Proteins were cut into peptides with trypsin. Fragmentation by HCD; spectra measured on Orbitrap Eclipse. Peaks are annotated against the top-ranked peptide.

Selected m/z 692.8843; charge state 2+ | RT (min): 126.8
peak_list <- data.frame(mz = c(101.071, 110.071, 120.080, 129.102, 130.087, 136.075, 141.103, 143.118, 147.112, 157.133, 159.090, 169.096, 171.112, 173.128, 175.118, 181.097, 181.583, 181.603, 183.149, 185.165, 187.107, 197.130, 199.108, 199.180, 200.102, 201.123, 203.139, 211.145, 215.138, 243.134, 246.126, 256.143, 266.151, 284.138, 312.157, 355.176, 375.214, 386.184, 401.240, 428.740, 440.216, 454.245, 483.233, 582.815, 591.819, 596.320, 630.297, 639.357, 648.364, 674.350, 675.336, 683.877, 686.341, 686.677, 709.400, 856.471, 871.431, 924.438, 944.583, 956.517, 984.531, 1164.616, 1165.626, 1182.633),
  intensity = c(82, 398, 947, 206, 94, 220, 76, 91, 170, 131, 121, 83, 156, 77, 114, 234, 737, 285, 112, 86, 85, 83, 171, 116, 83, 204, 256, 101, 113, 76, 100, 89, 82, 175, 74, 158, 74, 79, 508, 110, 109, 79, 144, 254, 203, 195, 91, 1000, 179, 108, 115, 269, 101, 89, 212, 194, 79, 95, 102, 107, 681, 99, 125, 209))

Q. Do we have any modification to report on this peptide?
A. No modifications to list.

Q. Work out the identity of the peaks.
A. y(2) +IA = 203.139, y(4) +PT = 401.240, b(2) +LP = 211.145, b(5) +WAQ = 596.320, b(6) +L = 709.400, b(7) +F = 856.471, b(8) +Q = 984.531, b(10) +PT = 1182.633, b(10)-18 = 1164.616, a(2) = 183.149, precursor-18(2+) = 683.877, internal PWA = 355.176, internal WAQ = 386.184, internal PWAQ = 483.233, imm(Q) = 101.071, imm(F) = 120.080, imm(W) = 159.090, b(10)-18 13C = 1165.626

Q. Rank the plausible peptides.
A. LPWAQLFQPTIA
Confidence: 0.99

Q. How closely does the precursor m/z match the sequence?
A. Computed m/z 692.8848, giving -0.7 ppm error.

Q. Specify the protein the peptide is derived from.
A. Glutathione hydrolase 5 proenzyme (GGT5, P36269), residues 157 to 168.

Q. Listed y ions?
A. y2 and y4.